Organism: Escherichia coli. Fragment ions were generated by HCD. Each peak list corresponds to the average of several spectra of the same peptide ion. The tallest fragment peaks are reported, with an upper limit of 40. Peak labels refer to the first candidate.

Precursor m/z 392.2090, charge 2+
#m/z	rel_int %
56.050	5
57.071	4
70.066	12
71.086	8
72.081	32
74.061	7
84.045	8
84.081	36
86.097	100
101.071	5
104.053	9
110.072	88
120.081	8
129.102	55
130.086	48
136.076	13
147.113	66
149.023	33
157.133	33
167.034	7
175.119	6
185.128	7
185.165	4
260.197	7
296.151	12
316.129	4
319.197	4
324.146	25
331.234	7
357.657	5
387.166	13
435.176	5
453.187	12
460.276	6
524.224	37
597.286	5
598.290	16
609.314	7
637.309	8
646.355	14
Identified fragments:
mz,ion
84.08,immonium K-NH3
86.10,immonium L/I
110.07,immonium H
129.10,y1-H2O
130.09,y1-NH3
147.11,y1
157.13,internal-AL-CO
185.13,internal-AL
260.20,y2
316.13,internal-NSN
331.23,y3
387.17,internal-NSNA
435.18,b4-H2O
453.19,b4
524.22,b5
609.31,a6
637.31,b6
646.36,y6
Proposed peptides: {"HNSNALK": "almost certain"}
PTMs: none; Share of listed intensity explained: 70%; Bonds covered: 4 of 6